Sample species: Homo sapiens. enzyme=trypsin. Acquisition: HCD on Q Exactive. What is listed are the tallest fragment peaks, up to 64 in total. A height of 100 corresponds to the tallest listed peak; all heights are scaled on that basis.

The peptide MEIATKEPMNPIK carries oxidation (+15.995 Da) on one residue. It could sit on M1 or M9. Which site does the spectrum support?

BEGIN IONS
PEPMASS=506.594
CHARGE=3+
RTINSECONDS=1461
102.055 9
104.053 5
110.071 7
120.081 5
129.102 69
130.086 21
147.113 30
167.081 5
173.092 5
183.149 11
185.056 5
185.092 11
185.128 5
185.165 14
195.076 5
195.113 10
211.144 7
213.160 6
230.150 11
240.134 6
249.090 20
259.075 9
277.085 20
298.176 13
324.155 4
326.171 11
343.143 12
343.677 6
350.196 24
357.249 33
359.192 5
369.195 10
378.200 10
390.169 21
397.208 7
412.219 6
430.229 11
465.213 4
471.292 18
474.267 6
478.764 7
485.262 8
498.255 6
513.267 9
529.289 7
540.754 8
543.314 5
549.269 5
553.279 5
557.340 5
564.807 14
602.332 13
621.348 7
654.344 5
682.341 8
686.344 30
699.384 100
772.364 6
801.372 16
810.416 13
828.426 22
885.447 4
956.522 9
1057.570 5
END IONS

The modified site is M1, giving M[Oxidation]EIATKEPMNPIK. A fit to y6++ at 350.196, y6 at 699.384 and y7 at 828.426 is obtained with M1 and not with M9.

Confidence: almost certain
Fragment assignments:
147.11	y1 +K
357.25	y3 +PI
471.29	y4 +N
602.33	y5 +M
699.38	y6 +P
350.20	y6++
828.43	y7 +E
956.52	y8 +K
478.76	y8++
1057.57	y9 +T
529.29	y9++
564.81	y10++ +A
621.35	y11++ +I
277.09	b2 +M[Oxidation]E
390.17	b3 +I
129.10	y1-H2O
130.09	y1-NH3
810.42	y7-H2O
259.08	b2-H2O
326.17	b3-CH4SO
397.21	b4-CH4SO
498.26	b5-CH4SO
801.37	b7-H2O
249.09	a2
485.26	precursor-CH4SO+++
173.09	internal AT
183.15	internal PI-CO
185.13	internal IA
211.14	internal PI
230.15	internal TK
343.14	internal PMN
359.19	internal TKE
430.23	internal ATKE
553.28	internal PMNPI
102.06	immonium E
104.05	immonium M